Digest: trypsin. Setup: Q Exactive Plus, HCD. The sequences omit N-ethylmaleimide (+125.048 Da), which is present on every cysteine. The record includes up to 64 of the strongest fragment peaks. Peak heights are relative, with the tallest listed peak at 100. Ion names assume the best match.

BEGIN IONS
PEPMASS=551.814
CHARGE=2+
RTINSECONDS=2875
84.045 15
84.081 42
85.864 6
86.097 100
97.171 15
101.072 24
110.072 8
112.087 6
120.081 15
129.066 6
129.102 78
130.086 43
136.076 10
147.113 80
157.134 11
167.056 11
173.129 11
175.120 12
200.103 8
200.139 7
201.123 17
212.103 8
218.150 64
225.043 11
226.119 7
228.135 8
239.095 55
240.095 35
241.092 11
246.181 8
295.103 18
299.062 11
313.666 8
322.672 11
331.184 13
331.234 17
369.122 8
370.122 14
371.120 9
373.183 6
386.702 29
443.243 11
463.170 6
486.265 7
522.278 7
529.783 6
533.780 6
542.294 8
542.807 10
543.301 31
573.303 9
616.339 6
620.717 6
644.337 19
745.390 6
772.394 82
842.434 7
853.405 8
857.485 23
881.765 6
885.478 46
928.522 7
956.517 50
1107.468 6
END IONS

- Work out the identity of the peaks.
  147.11 [y1]; 218.15 [y2]; 331.23 [y3]; 373.18 [b3]; 486.27 [b4]; 573.30 [b5]; 644.34 [b6]; 322.67 [b6 2+]; 772.39 [b7]; 386.70 [b7 2+]; 885.48 [b8]; 443.24 [b8 2+]; 956.52 [b9]; 129.10 [y1-H2O]; 130.09 [y1-NH3]; 200.14 [y2-H2O]; 201.12 [y2-NH3]; 313.67 [b6-H2O 2+]; 616.34 [a6]; 857.49 [a8]; 928.52 [a9]; 542.81 [precursor-H2O 2+]; 543.30 [precursor-NH3 2+]; 200.10 [AQ internal]; 84.05 [imm E-H2O]; 84.08 [imm K-NH3]; 86.10 [imm L/I]; 101.07 [imm Q]; 112.09 [imm R-NH3]

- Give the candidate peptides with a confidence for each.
  RSEISAQLAK
Match probability: 99%